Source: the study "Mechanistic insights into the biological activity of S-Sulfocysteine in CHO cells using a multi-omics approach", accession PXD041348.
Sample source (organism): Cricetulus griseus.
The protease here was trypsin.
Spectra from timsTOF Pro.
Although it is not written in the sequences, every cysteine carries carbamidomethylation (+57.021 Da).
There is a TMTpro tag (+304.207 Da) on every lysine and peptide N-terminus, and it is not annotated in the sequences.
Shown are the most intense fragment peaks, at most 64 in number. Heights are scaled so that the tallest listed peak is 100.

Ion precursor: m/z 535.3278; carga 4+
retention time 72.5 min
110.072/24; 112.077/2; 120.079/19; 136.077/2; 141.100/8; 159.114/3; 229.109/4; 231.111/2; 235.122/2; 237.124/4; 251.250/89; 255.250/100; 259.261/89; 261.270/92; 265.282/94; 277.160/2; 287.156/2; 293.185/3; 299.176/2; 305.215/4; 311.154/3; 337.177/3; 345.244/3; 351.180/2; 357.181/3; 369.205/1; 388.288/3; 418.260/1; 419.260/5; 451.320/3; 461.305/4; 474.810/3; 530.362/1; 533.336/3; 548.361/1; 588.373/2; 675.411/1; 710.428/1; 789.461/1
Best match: NPKPATVFSHK [90%]
Mods: only the fixed ones | Formula: C80[13C]21H163N19[15N]6O24 | Precursor error: -0.4 ppm | Share of listed intensity explained: 10% | Backbone bonds with an ion: 5 of 10 | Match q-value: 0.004 | Residues whose order the peaks leave open: P2-K3, P4-F8
Fragment annotation: 110.072 (Imm-H), 120.079 (Imm-F), 305.215 (whole tag), 419.260 (b1), 451.320 (y1), 474.810 (b3++), 588.373 (y2), 675.411 (y3)